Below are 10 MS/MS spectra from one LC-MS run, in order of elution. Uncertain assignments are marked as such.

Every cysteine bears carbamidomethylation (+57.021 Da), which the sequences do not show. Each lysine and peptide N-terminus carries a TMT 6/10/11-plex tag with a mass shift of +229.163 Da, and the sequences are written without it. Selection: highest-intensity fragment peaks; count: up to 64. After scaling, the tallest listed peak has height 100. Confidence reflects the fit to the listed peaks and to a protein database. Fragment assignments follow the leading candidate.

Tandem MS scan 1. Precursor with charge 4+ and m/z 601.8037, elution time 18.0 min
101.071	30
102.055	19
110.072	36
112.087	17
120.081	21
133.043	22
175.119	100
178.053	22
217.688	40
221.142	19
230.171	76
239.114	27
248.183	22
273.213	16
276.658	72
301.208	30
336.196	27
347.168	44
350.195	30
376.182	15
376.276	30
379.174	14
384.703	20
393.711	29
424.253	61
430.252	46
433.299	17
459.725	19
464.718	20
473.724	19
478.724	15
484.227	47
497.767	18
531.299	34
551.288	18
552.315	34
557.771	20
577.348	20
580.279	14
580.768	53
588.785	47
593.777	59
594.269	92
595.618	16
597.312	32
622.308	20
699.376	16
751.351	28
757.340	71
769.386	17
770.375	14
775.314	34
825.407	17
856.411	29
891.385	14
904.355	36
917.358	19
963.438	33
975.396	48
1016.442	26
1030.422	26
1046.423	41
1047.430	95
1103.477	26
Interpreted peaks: y1 +K 376.28 | y2 +G 433.30 | y4 +GS 577.35 | Imm-Q 101.07 | Imm-C(cam) 133.04 | intact tag 230.17
Peptide: SVCSQSSSNSSQVTSAGSGK as its M+1 isotope - 60%

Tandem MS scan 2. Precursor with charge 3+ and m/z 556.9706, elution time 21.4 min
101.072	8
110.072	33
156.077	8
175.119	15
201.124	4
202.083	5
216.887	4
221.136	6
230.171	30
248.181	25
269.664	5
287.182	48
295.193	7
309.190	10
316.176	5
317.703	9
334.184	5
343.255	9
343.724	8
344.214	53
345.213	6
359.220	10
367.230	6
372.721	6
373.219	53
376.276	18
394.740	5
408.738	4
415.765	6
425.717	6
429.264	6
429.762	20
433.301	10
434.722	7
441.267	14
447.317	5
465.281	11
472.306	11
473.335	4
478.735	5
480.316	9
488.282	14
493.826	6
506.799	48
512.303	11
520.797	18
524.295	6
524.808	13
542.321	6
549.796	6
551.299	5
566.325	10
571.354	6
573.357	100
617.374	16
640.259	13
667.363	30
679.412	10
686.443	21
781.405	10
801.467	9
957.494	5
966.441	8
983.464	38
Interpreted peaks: y1 +K 376.28 | y2 +G 433.30 | y4 +GT[-18.0106] 573.36 | y4 2+ 287.18 | y5 +I 686.44 | y5 2+ 343.72 | y6 +D 801.47 | b1 +N 344.21 | b2 +P 441.27 | b4 +PE 667.36 | b5 +N 781.41 | b7 +SD 983.46 | b7-NH3 966.44 | precursor-NH3 3+ 551.30 | internal NS 202.08 | internal PPENSD 640.26 | intact tag 230.17
Peptide: NPPENSDIGT[-18.0106]GK - 90%
PTMs: dehydration on T10
Error: +0.9 ppm
Cleavages seen: 9 of 11

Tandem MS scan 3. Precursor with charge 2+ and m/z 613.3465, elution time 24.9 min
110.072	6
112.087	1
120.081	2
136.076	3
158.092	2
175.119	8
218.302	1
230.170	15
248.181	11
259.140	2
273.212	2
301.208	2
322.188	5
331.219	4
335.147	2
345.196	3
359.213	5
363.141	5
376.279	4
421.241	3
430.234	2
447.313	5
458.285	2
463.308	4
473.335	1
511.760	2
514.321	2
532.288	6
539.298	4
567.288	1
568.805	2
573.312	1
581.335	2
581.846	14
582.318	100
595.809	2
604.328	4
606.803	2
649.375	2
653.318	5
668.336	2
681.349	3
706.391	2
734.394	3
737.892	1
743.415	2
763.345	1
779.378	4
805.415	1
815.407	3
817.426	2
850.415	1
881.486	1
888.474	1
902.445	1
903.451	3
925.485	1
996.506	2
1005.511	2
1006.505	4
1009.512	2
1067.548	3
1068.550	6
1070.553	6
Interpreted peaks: none
Peptide: no confident match

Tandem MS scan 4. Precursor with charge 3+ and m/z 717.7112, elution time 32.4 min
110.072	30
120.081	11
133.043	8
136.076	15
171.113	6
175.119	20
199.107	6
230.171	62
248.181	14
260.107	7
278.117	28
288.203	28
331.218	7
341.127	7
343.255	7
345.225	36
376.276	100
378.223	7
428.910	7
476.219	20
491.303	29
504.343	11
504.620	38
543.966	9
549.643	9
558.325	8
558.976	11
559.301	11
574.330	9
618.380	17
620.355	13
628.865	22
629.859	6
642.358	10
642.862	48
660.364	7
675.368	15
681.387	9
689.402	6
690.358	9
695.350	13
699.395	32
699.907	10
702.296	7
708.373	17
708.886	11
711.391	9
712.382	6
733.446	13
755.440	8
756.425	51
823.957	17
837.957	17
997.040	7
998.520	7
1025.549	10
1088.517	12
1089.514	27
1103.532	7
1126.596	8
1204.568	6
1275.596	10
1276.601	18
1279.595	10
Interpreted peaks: y2 +CV 278.12 | y4 +PT 476.22 | b1 +T 331.22 | b6 2+ 574.33 | b7 2+ +H 642.86 | b8 2+ +I 699.40 | b9 2+ +N 756.43 | b10 2+ +Y 837.96 | y2-H2O 260.11 | Imm-H 110.07 | Imm-C(cam) 133.04 | Imm-Y 136.08 | intact tag 230.17
Peptide: TKCIEGHINYPTCV as its M+1 isotope - 99%
PTMs: only the fixed ones
Cleavages seen: 7 of 13

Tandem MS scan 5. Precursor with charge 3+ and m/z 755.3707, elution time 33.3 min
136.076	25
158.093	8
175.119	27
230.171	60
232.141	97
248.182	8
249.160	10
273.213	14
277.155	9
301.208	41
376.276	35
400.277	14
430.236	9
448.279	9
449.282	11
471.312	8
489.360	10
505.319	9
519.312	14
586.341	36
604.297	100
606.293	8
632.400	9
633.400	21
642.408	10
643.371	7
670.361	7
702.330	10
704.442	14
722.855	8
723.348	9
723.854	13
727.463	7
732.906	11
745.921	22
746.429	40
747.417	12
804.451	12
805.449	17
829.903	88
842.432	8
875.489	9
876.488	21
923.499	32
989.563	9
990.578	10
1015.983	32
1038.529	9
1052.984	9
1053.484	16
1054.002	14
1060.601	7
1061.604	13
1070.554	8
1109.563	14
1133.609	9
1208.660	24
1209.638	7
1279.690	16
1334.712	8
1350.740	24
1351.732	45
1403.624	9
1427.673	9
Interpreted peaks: none
Peptide: not identified

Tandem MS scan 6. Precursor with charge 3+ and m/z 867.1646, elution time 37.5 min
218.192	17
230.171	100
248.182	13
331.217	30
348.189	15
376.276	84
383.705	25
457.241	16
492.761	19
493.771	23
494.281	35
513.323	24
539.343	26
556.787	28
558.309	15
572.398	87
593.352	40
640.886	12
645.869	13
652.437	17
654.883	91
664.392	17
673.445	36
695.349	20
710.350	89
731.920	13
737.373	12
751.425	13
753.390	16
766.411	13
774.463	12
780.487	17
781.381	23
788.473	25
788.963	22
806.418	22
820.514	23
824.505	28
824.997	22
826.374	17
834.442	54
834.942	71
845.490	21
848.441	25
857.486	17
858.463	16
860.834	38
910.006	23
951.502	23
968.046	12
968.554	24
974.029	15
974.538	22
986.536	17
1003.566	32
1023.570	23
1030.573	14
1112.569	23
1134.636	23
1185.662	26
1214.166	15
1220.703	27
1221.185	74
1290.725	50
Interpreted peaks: y1 +K 376.28 | y2 +Y 539.34 | y4 +QL 780.49 | y6 +NE 1023.57 | y9 +PGI 1290.73 | y9 2+ 645.87 | y10 2+ +K 824.51 | y13 2+ +SAE 968.05 | y14 2+ +A 1003.57 | y16 2+ +YV 1134.64 | b1 +T 331.22 | b2 +Y 494.28 | b3 +V 593.35 | b4 +A 664.39 | b5 +S 751.43 | b7 +AE 951.50 | b8 2+ +K 654.88 | b10 2+ +PG 731.92 | b11 2+ +I 788.47 | b12 2+ +N 845.49 | b13 2+ +E 910.01 | b14 2+ +Q 974.03 | b15 2+ +L 1030.57 | precursor-H2O 3+ 860.83 | intact tag 230.17 | y13 2+ isotope 968.55 | b14 2+ isotope 974.54
Peptide: TYVASAEKPGINEQLYK as its M+1 isotope - 99%
PTMs: only the fixed ones
Cleavages seen: 14 of 16

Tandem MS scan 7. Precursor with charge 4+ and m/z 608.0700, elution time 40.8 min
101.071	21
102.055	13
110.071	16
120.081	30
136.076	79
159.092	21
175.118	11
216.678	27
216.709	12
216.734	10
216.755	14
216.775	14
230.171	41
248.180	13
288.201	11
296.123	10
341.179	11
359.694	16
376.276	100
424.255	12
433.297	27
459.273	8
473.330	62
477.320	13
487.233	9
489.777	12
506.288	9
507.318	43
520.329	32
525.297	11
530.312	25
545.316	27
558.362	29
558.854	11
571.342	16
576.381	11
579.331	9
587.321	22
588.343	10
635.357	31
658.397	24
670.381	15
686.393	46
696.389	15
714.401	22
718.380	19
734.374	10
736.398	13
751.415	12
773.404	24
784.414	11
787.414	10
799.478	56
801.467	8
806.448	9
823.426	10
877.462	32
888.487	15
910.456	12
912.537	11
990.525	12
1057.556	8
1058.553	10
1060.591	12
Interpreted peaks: y1 +K 376.28 | y2 +M 507.32 | y3 +Y 670.38 | y4 +N 784.41 | b2 +TQ 459.27 | b3 +A 530.31 | b5 +PS 714.40 | b6 +Y 877.46 | b5-H2O 696.39 | Imm-Q 101.07 | Imm-Y 136.08 | intact tag 230.17
Peptide: TQAPSYLQQN[+0.9840]GVQNYMK - 75%

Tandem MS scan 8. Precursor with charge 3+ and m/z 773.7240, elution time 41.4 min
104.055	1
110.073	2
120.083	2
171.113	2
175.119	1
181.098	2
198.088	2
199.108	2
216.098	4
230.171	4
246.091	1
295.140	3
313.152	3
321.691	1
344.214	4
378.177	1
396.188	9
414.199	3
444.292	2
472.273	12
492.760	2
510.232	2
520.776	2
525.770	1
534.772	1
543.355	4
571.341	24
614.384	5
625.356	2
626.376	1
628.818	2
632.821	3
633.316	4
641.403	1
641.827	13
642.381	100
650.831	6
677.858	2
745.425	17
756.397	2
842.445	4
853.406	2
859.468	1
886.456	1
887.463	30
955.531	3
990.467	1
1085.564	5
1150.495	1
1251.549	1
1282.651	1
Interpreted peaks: y1 +R 175.12 | y7 853.41 | y8 +H 990.47 | y9 +C 1150.50 | y10 +T 1251.55 | b4 626.38 | b6 +SE 842.45 | b7 +L 955.53 | Imm-H 110.07 | intact tag 230.17
Peptide: PALDSELLTCHSAEYVER - 90%
PTMs: only the fixed ones
Error: +3.7 ppm
Cleavages seen: 8 of 17
Taxon: Rattus norvegicus

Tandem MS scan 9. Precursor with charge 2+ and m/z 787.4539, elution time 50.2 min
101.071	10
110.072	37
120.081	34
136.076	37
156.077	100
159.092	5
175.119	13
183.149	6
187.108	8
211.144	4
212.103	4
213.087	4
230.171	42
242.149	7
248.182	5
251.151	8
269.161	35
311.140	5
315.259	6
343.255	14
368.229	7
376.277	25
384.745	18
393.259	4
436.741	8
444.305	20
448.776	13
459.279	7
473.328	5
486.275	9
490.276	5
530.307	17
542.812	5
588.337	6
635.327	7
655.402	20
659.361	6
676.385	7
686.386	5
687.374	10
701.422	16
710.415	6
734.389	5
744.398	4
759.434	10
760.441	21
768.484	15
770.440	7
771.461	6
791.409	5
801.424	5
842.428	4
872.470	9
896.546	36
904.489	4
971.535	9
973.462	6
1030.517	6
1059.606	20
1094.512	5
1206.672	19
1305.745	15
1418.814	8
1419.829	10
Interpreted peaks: y1 +H 156.08 | y2 +L 269.16 | y3 +V 368.23 | b1 +L 343.26 | b2 +T 444.31 | b4 +PN 655.40 | b5 +L 768.48 | b6 +Q 896.55 | b7 +Y 1059.61 | b8 +F 1206.67 | b9 +V 1305.75 | b10 +L 1418.81 | y2-H2O 251.15 | a1 315.26 | internal PN 212.10 | internal LQ 242.15 | internal YF 311.14 | Imm-Q 101.07 | Imm-H 110.07 | Imm-F 120.08 | Imm-Y 136.08 | intact tag 230.17
Peptide: LTPNLQYFVLH - 99%
PTMs: only the fixed ones
Error: +4.2 ppm
Cleavages seen: 9 of 10
Taxon: Rattus norvegicus

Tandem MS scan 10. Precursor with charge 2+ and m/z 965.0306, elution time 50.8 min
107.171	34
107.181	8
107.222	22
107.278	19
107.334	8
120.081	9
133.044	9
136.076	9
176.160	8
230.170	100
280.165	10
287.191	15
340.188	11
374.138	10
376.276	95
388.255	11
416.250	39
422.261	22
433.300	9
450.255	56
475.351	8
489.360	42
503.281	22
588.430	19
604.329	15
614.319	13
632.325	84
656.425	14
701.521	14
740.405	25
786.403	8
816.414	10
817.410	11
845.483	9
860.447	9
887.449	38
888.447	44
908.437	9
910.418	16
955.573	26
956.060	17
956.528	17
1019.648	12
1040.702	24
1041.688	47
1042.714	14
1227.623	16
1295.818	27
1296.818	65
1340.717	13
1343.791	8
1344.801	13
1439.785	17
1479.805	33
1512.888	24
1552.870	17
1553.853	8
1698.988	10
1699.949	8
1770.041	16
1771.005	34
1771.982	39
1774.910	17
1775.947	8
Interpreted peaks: y1 +K 376.28 | y2 +G 433.30 | y7 1019.65 | y11 1479.81 | y11 2+ 740.41 | b1 +G 287.19 | b2 +Y 450.26 | b6 910.42 | a2 422.26 | Imm-F 120.08 | Imm-Y 136.08 | intact tag 230.17
Peptide: GYPPEDIFNLVGK and a sodium ion in place of a proton (+21.982 Da), position not fixed by the fragments - 40%

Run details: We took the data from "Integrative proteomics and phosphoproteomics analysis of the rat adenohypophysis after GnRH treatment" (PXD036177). Taxon: Rattus norvegicus. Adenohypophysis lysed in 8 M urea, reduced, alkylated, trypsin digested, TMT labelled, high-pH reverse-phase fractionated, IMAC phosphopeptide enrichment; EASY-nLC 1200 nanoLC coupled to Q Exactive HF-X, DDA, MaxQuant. Recorded for this sample: material: adenohypophysis; multiplexed conditions: negative control and GnRH (gonadorelin) treated. The peptides result from digestion with trypsin. Note that fragmentation was by HCD.